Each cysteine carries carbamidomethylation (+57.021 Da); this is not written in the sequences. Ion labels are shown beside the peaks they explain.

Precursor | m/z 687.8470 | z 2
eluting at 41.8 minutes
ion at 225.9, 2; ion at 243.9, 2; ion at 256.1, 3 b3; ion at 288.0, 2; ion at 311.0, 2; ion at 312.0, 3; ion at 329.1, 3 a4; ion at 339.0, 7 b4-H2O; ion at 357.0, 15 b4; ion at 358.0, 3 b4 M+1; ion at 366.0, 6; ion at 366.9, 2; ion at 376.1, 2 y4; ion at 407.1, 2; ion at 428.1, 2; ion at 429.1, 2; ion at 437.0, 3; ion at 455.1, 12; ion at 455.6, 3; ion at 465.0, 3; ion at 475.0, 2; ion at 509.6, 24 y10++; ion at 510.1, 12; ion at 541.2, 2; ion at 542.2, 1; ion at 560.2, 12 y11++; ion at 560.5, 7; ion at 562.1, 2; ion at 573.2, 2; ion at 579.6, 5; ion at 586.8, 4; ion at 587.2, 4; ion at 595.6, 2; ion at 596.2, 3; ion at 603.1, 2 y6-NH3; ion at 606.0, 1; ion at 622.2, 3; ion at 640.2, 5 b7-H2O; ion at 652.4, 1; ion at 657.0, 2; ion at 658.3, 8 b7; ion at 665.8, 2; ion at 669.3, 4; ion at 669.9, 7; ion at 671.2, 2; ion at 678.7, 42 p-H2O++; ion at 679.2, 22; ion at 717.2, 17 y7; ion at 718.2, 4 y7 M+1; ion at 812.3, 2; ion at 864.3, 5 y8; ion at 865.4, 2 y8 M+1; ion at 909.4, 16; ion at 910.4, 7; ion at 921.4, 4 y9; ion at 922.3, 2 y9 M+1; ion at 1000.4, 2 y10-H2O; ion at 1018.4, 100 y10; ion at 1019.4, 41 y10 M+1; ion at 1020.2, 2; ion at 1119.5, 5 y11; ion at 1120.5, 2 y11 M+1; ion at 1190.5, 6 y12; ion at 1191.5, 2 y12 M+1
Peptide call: IAATPGFPEDAASK
Certainty: confident, 99%
Elemental formula: C61H95N15O21 | Calculated monoisotopic mass: 1373.6827 Da | Explained intensity: 66% | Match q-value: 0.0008 | Order taken from the database: I1-A2, P8-D10, A11-K14

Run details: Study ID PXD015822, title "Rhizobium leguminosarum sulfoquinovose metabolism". The sample is from Rhizobium cf. leguminosarum. The sample: material: whole cell lysate; treatment: sulfoquinovose. The protein sample was treated with trypsin for digestion. Acquired on LTQ Orbitrap Elite with CID. Low-resolution MS/MS; allow 0.5 m/z on fragment masses.